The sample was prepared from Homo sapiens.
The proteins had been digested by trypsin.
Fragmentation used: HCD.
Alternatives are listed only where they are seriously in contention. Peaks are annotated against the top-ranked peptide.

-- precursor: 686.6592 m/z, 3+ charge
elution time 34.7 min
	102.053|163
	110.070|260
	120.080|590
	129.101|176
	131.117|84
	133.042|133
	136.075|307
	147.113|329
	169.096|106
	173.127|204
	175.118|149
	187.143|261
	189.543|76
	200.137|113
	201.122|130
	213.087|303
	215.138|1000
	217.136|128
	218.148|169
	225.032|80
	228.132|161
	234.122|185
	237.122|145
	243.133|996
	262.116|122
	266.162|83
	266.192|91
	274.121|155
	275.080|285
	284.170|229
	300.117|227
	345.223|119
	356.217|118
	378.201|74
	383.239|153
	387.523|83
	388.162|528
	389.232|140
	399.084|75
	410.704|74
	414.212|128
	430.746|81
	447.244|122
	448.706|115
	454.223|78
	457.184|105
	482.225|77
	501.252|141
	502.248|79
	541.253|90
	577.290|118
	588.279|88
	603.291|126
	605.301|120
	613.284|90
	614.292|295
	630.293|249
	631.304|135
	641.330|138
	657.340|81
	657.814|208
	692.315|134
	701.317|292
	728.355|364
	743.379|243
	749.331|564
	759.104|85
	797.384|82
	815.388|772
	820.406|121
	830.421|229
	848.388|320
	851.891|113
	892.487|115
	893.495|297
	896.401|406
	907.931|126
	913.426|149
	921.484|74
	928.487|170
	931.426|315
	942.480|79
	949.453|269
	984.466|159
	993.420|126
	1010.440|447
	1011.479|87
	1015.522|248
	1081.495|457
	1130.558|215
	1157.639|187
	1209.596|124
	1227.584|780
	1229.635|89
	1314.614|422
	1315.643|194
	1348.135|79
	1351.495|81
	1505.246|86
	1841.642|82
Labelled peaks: 147.11 y(1) +K | 284.17 y(2) +H | 383.24 y(3) +V | 641.33 y(5) +EE | 728.36 y(6) +S | 815.39 y(7) +S | 928.49 y(8) +L | 1015.52 y(9) +S | 1227.58 y(11) +PD | 614.29 y(11)(2+) | 1314.61 y(12) +S | 657.81 y(12)(2+) | 907.93 y(16)(2+) | 243.13 b(2) +LE | 356.22 b(3) +I | 630.29 b(5) +C[+57.0215]N | 743.38 b(6) +L | 830.42 b(7) +S | 129.10 y(1)-H2O | 266.16 y(2)-H2O | 797.38 y(7)-H2O | 605.30 y(11)-H2O(2+) | 215.14 a(2) | 300.12 int(SPD) | 388.16 int(IC[+57.0215]N) | 501.25 int(IC[+57.0215]NL) | 102.05 imm(E) | 110.07 imm(H) | 133.04 imm(C(cam))
Sequence: LEIC[+57.0215]NLSPDSLSSEEVHK isolated at M+1, strong, 85% / LEIC[+57.0215]N[+0.9840]LSPDSLSSEEVHK, very weak, 5%
Deamidation and a 13C precursor both add about 1 Da.
Mods: carbamidomethylation on C4; Formula: C86H141N23O33S; Theoretical neutral mass: 2055.9783 Da; Source protein: Calpain-8 (CAPN8, A6NHC0); Location: 338-355